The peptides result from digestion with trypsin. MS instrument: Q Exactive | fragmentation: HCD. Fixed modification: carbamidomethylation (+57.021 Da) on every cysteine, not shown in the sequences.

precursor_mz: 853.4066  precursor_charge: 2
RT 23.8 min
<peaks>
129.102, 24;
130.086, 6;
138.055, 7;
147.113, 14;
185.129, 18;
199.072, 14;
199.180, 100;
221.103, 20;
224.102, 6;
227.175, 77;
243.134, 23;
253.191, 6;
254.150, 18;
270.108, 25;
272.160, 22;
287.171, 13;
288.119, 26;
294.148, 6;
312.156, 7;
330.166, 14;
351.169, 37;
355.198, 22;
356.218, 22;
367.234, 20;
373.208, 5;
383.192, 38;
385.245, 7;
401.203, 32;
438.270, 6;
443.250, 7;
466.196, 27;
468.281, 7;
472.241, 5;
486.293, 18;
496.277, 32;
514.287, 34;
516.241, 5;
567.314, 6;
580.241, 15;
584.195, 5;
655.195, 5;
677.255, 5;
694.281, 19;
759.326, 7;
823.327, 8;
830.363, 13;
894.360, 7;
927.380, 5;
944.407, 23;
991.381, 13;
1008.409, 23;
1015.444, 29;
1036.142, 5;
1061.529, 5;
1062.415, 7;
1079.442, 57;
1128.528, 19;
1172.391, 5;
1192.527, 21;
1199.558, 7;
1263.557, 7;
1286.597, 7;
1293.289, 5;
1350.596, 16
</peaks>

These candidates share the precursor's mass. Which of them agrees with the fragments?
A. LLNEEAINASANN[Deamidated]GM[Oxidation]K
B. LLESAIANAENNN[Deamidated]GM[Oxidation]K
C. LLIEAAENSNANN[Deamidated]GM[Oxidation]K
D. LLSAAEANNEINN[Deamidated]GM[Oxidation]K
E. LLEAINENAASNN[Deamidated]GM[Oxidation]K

LLESAIANAENNN[Deamidated]GM[Oxidation]K, option B.

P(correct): 99%
Peak identities: 147.113: y1+ | 294.148: y2+ | 351.169: y3+ | 466.196: y4+ | 580.241: y5+ | 694.281: y6+ | 823.327: y7+ | 894.360: y8+ | 1008.409: y9+ | 1079.442: y10+ | 1192.527: y11+ | 1263.557: y12+ | 1350.596: y13+ | 227.175: b2+ | 356.218: b3+ | 443.250: b4+ | 514.287: b5+ | 129.102: y1-H2O+ | 130.086: y1-NH3+ | 287.171: y3-CH4SO+ | 516.241: y5-CH4SO+ | 677.255: y6-NH3+ | 759.326: y7-CH4SO+ | 830.363: y8-CH4SO+ | 944.407: y9-CH4SO+ | 991.381: y9-NH3+ | 1015.444: y10-CH4SO+ | 1062.415: y10-NH3+ | 1128.528: y11-CH4SO+ | 1199.558: y12-CH4SO+ | 1286.597: y13-CH4SO+ | 496.277: b5-H2O+ | 199.180: a2+ | 486.293: a5+ | 185.129: int AI | 243.134: int LE | 254.150: int SAI-H2O | 270.108: int ESA-H2O | 272.160: int SAI | 288.119: int ESA | 312.156: int LES-H2O | 330.166: int LES | 401.203: int LESA